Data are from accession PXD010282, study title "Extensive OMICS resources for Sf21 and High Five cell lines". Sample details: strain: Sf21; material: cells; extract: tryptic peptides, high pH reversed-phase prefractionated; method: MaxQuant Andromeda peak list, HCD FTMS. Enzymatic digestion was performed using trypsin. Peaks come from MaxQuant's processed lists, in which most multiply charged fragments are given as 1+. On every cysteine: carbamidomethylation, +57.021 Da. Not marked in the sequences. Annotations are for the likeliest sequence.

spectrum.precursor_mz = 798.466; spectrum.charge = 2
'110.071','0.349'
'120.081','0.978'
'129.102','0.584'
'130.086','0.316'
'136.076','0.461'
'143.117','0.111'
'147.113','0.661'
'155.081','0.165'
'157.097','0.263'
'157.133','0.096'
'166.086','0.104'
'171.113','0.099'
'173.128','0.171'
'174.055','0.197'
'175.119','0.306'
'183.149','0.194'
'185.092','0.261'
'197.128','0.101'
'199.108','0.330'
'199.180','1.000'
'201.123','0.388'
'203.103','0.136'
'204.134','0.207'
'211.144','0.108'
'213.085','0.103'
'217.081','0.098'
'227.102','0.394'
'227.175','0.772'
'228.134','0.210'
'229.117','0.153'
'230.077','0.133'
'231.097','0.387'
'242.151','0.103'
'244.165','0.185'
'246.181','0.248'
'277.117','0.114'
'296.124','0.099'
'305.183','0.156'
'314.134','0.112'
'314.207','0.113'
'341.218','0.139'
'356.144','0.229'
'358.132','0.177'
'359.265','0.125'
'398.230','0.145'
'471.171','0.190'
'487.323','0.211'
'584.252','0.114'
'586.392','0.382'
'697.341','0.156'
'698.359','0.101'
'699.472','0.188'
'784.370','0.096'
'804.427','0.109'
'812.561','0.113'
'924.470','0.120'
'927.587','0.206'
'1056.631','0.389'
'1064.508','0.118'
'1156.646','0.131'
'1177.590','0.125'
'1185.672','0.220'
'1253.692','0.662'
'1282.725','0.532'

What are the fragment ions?
* 129.10 = y1-H2O
* 130.09 = y1-NH3
* 147.11 = y1
* 199.18 = a2
* 227.18 = b2
* 246.18 = y2
* 296.12 = internal SPE-H2O
* 314.13 = internal SPE
* 314.21 = b3
* 341.22 = internal IVQ
* 356.14 = internal PEE
* 359.27 = y3
* 471.17 = internal PEED
* 487.32 = y4
* 584.25 = internal PEEDL
* 586.39 = y5
* 697.34 = internal PEEDLI
* 699.47 = y6
* 784.37 = b7
* 812.56 = y7
* 927.59 = y8
* 1056.63 = y9
* 1185.67 = y10
* 1282.73 = y11

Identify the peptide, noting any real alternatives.
LLSPEEDLIVQIVK, probability 0.99